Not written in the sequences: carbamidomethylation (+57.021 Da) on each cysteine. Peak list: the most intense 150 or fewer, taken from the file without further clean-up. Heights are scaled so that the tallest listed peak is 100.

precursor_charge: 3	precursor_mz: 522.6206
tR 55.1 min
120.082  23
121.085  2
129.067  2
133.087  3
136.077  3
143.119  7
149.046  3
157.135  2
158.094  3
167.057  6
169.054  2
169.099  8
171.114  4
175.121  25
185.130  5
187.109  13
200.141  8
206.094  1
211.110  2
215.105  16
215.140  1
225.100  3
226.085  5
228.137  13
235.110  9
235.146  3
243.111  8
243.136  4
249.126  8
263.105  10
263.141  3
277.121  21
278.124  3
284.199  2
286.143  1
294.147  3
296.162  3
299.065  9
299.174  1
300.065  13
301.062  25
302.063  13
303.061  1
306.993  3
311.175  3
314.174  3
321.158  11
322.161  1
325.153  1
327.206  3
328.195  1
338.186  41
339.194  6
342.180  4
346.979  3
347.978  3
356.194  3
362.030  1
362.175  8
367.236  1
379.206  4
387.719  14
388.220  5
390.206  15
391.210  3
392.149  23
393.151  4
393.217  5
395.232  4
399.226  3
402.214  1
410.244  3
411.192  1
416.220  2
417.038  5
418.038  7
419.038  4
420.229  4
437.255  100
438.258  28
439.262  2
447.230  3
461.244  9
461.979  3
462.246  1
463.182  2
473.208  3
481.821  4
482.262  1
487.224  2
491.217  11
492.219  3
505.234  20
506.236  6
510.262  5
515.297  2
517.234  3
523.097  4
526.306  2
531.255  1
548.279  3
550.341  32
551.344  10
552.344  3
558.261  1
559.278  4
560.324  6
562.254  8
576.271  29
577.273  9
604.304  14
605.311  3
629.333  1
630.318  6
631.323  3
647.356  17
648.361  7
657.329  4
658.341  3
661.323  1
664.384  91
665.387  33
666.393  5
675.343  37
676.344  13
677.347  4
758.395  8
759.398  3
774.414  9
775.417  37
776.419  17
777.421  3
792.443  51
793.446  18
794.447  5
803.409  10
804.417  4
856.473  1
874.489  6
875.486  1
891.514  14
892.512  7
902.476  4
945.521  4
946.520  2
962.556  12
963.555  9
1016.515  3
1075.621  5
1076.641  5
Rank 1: VDFELAVQNIVYR
Est. probability: 99%
Molecular formula: C72H112N18O21
Precursor error: +9.6 ppm
Explained intensity: 75%
Cleavages seen: 11 of 12
Species: Homo sapiens
Measured neutral mass: 1564.840 Da
Order not fixed by the main ion series: V1-D2
Interpreted peaks:
m/z 120.082: Imm-F
m/z 121.085: Imm-F iso1
m/z 136.077: Imm-Y
m/z 143.119: internal AV-CO
m/z 157.135: internal LA-CO
m/z 158.094: y1-NH3
m/z 171.114: internal AV
m/z 175.121: y1
m/z 185.130: internal LA
m/z 187.109: a2
m/z 200.141: internal VQ-CO
m/z 215.105: b2
m/z 215.140: internal EL-CO
m/z 228.137: internal VQ
m/z 235.110: internal DF-CO
m/z 235.146: internal VY-CO
m/z 243.111: internal QN
m/z 243.136: internal EL
m/z 249.126: internal FE-CO
m/z 263.105: internal DF
m/z 263.141: internal VY
m/z 277.121: internal FE
m/z 278.124: internal FE iso1
m/z 284.199: internal LAV
m/z 296.162: internal ELA-H2O
m/z 299.174: internal AVQ
m/z 314.174: internal ELA
m/z 321.158: y2-NH3
m/z 322.161: y2-NH3 iso1
m/z 327.206: internal NIV
m/z 338.186: y2
m/z 342.180: internal VQN
m/z 356.194: internal QNI
m/z 362.175: b3
m/z 390.206: internal FEL
m/z 391.210: internal FEL iso1
m/z 392.149: internal DFE
m/z 393.151: internal DFE iso1
m/z 420.229: y3-NH3
m/z 437.255: y3
m/z 438.258: y3 iso1
m/z 439.262: y3 iso2
m/z 461.244: internal FELA
m/z 462.246: internal FELA iso1
m/z 473.208: b4-H2O
m/z 491.217: b4
m/z 492.219: b4 iso1
m/z 505.234: internal DFEL
m/z 506.236: internal DFEL iso1
m/z 550.341: y4
m/z 551.344: y4 iso1
m/z 552.344: y4 iso2
m/z 604.304: b5
m/z 605.311: b5 iso1
m/z 647.356: y5-NH3
m/z 648.361: y5-NH3 iso1
m/z 657.329: b6-H2O
m/z 664.384: y5
m/z 665.387: y5 iso1
m/z 666.393: y5 iso2
m/z 675.343: b6
m/z 676.344: b6 iso1
m/z 677.347: b6 iso2
m/z 774.414: b7
m/z 775.417: y6-NH3
m/z 776.419: y6-NH3 iso1
m/z 777.421: y6-NH3 iso2
m/z 792.443: y6
m/z 793.446: y6 iso1
m/z 794.447: y6 iso2
m/z 874.489: y7-NH3
m/z 875.486: y7-NH3 iso1
m/z 891.514: y7
m/z 892.512: y7 iso1
m/z 902.476: b8
m/z 945.521: y8-NH3
m/z 946.520: y8-NH3 iso1
m/z 962.556: y8
m/z 963.555: y8 iso1
m/z 1016.515: b9

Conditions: Sample origin: Homo sapiens. The peptides result from digestion with trypsin. Frag. method: HCD.